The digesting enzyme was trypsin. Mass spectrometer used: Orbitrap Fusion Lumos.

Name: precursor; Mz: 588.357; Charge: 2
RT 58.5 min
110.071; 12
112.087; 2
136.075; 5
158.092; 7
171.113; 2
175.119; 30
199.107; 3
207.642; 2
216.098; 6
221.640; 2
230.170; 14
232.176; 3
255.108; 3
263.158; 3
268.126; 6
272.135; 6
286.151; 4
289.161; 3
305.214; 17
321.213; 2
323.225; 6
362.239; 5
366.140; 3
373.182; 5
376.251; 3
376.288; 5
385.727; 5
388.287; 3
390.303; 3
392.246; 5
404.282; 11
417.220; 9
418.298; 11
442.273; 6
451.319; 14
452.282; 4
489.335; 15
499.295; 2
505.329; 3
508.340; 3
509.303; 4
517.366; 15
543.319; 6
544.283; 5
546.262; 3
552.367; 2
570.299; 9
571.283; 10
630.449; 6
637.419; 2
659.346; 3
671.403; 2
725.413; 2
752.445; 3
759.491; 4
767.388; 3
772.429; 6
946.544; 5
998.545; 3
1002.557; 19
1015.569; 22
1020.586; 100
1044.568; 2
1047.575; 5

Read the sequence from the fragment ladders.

For precursor m/z 588.357 and charge 2+: neutral mass 1174.699 Da.

y ladder as read from the C-terminus, with water plus a proton (19.018) as the base:
y1 175.119: +156.101 = R
y2 289.161: +114.042 = N
y3 417.220: +128.059 = Q
y4 546.262: +129.042 = E
y5 659.346: +113.084 = L/I
y6 772.429: +113.083 = L/I
Remainder from the last y ion to MH+: 403.28 = V with the terminal +304.21

Here is the b series, read from the N-terminus and starting from a proton (1.007):
b1 404.282: +403.275 = V with the terminal +304.21
b2 517.366: +113.084 = L/I
b3 630.449: +113.083 = L/I
b4 759.491: +129.042 = E
Between the last b ion and the whole peptide (MH+ - H2O): 398.21 = a gap (residues unknown)

This spectrum was matched to [TMTpro]-VLIEQNR, which has a computed mass of 1174.699 Da. These steps cannot tell L from I.

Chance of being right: 0.95
Explained peaks: 175.12 -> y1, 289.16 -> y2, 417.22 -> y3, 546.26 -> y4, 659.35 -> y5, 772.43 -> y6, 404.28 -> b1, 517.37 -> b2, 630.45 -> b3, 759.49 -> b4, 158.09 -> y1-17, 272.14 -> y2-17, 376.29 -> a1, 112.09 -> immonium R-17, 305.21 -> tag ion